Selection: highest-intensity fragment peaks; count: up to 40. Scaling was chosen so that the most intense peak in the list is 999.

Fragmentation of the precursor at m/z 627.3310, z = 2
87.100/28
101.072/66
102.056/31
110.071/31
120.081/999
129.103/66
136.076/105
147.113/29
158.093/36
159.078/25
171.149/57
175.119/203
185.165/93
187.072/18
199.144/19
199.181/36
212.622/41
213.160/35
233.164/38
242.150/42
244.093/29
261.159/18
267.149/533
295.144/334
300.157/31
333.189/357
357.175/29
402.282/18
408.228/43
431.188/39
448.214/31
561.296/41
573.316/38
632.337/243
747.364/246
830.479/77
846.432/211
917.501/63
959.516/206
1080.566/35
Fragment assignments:
120.081	F immonium
267.149	a2
333.189	y3
295.144	b2
747.364	y7
632.337	y6
846.432	y8
959.516	y9
175.119	y1
185.165	LV-CO internal
408.228	b3
561.296	y5
431.188	y4-NH3
233.164	FL-CO internal
158.093	y1-NH3
213.160	LV internal
300.157	DAL internal
448.214	y4
357.175	ALDG internal
159.078	GT internal
187.072	DA internal
261.159	FL internal
Proposed peptide: FFLVDALDGTR [99%]
Modified residues: none
Formula: C58H88N14O17
Explained intensity: 82%
Backbone bonds with an ion: 8 of 10
Measured neutral mass: 1252.647 Da

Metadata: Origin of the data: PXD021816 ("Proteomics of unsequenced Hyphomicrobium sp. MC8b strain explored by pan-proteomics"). Sample source (organism): Hyphomicrobium sp. MC8b. Proteolysis was carried out with trypsin. Which instrument? Q Exactive HF.